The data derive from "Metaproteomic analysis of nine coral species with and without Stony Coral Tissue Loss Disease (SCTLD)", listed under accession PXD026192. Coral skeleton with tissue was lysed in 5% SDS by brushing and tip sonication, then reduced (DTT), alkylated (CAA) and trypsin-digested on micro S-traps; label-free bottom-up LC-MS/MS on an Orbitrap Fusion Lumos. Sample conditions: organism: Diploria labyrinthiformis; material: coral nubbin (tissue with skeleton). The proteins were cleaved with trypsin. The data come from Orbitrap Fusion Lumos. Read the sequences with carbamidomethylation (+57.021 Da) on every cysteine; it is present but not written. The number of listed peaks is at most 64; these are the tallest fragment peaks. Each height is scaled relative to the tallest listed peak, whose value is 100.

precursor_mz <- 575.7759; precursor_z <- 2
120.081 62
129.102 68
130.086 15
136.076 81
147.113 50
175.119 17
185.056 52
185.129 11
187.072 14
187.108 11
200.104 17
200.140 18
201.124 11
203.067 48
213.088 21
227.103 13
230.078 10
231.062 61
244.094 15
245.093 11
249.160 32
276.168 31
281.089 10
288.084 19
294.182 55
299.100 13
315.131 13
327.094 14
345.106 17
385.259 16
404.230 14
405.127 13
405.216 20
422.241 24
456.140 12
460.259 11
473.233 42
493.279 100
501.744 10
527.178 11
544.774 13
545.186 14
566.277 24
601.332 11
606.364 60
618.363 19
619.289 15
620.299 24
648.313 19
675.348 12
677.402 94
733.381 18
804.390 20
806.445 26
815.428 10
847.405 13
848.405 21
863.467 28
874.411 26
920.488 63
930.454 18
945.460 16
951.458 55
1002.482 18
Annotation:
y1: 147.113
y2: 294.182
y3: 422.241
y4: 493.279
y5: 606.364
y6: 677.402
y7: 806.445
y8: 863.467
y9: 920.488
b2: 231.062
b3: 288.084
b4: 345.106
b6: 545.186
y1-18: 129.102
y1-17: 130.086
y3-18: 404.230
y3-17: 405.216
b4-18: 327.094
b5-18: 456.140
b6-18: 527.178
a2: 203.067
AI internal: 185.129
GE internal: 187.072
AQ internal: 200.104
DGG internal: 230.078
GGE internal: 244.094
GGEA internal: 315.131
IAQF internal: 460.259
imm. F: 120.081
Candidates: {"DDGGEAIAQFK": 0.99}
Mods: none | Elemental formula: C49H75N13O19 | Calculated mass: 1149.5302 Da | Bond coverage: 9 of 10 | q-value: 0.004 | Observed mass: 1149.537 Da | Residues whose order the peaks leave open: none